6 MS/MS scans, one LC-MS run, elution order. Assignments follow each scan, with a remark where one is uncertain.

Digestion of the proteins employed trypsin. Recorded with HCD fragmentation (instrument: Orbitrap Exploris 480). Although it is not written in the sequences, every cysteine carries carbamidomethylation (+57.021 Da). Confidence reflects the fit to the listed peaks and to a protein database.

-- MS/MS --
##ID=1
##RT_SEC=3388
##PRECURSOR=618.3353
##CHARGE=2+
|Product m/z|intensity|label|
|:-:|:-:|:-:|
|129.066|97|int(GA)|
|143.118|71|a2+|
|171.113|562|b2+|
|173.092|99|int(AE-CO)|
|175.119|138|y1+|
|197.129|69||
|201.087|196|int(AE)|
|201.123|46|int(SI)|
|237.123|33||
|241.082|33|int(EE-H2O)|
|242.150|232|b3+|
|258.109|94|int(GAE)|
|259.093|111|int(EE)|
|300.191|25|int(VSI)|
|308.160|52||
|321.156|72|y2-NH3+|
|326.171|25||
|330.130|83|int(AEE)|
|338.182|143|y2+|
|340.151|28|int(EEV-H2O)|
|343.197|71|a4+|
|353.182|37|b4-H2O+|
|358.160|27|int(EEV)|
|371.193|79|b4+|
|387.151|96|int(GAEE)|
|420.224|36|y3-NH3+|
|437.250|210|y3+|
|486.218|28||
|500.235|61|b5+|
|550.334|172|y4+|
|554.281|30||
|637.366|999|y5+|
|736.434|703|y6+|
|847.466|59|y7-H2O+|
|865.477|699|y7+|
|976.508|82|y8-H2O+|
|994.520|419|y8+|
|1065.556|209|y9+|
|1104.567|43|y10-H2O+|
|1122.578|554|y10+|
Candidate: LGAEEVSIVYR
Probability: 99%

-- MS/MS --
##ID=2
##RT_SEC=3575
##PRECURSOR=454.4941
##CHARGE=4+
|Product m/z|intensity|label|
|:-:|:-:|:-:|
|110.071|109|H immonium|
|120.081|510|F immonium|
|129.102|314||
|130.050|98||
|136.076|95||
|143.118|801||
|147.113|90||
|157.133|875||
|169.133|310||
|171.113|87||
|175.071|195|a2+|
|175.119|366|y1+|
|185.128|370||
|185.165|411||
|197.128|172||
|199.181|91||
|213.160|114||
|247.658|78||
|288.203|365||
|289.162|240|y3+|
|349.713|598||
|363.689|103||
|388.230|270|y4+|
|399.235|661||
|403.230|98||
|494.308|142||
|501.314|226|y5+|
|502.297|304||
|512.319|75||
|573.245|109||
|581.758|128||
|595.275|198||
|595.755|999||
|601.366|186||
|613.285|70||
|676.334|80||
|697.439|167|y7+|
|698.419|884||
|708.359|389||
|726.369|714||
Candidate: DSFFNHEIKPVIVGGR
Probability: 90%

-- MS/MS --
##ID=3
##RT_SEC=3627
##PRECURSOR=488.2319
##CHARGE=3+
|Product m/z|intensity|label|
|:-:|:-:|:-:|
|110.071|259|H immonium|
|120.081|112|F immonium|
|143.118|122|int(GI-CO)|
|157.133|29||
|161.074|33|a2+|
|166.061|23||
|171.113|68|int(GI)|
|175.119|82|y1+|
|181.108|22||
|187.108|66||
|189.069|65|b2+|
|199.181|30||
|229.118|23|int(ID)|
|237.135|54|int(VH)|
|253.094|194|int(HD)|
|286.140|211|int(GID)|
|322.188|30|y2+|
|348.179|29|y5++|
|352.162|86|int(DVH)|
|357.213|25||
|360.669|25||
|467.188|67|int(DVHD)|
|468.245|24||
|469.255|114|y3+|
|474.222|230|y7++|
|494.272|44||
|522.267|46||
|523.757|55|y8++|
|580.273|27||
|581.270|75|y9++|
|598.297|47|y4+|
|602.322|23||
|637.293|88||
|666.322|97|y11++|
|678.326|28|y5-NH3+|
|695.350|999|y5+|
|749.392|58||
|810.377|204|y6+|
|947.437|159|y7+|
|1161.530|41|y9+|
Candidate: MGIDVHDPEFFR
Probability: 99%

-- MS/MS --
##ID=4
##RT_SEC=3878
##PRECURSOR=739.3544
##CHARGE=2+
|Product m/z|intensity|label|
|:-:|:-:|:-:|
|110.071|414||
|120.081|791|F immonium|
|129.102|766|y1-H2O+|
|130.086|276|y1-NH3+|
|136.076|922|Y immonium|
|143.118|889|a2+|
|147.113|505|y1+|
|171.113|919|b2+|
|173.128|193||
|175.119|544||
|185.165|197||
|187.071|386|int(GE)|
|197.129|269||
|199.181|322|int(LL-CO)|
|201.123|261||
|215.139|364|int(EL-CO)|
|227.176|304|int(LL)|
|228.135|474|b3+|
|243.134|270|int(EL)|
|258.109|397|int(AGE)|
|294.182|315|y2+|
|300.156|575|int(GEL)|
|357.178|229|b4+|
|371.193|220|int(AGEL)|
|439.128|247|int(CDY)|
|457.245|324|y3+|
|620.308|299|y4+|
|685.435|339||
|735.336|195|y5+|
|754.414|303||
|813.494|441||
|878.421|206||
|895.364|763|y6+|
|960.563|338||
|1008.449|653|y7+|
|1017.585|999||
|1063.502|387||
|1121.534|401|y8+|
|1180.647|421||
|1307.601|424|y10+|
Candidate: VAGELLCDYYFK
Probability: 99%

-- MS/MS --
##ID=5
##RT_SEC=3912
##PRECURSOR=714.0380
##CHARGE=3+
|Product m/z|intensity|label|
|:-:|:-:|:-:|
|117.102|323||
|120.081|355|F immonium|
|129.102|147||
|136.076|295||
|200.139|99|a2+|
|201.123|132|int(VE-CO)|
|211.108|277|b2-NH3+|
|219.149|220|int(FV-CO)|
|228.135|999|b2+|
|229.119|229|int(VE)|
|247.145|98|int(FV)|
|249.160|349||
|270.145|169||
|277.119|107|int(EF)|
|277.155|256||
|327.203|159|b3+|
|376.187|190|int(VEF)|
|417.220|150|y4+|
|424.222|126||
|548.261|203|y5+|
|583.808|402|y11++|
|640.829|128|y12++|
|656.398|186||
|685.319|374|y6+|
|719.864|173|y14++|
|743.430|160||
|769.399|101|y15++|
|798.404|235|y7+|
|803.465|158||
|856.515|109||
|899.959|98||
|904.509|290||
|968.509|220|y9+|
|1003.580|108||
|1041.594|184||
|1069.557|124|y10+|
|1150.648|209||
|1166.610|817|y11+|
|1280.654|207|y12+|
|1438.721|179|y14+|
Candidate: VQVEFVSANPTGLLHMGNAR
Probability: 99%

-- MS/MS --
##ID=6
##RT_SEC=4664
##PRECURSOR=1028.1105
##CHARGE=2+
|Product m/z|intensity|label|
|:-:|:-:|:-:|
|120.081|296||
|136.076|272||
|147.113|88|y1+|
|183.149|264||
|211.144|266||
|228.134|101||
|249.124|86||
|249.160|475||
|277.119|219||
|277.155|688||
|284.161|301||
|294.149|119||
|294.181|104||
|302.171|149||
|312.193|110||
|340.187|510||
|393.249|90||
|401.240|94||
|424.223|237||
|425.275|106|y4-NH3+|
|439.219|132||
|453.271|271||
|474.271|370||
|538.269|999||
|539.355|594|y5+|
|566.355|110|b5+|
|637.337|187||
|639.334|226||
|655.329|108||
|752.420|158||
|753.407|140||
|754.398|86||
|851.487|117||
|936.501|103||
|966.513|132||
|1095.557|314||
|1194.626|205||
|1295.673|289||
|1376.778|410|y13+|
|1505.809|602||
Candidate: IIPLEIPNIDDLGLPPVVK
Probability: 60%